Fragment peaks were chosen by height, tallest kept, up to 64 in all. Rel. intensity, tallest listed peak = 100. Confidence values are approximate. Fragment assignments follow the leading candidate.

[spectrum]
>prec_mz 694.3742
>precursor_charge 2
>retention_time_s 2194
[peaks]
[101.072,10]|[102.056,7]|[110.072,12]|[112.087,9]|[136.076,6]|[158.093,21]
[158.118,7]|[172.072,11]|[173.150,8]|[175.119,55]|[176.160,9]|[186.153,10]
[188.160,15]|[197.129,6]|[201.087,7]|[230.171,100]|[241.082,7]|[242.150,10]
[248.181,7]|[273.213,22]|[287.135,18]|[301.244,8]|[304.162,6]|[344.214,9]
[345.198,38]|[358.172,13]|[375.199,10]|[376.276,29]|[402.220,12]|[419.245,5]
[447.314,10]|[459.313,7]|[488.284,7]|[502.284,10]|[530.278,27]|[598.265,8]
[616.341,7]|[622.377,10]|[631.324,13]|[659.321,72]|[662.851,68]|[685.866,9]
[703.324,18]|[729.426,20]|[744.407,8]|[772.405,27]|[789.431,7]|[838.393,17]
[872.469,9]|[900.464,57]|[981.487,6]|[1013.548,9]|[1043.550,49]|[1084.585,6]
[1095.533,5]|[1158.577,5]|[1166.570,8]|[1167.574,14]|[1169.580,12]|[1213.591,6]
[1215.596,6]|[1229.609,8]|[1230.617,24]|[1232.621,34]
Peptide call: not identified
Observed mass: 1386.734 Da

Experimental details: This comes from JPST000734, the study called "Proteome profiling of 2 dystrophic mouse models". The specimen is from Mus musculus. Recorded for this sample: strain: C57BL/6 background; material: tibialis anterior muscle; health: mixed: healthy and Duchenne muscular dystrophy models; time: 16 weeks of age; multiplexed genotypes: wild type, mdx, mdx52 (3 mice each); fraction: IEF fraction 29. Digestion of the proteins employed trypsin. The instrument was Q Exactive, and the fragmentation method was HCD.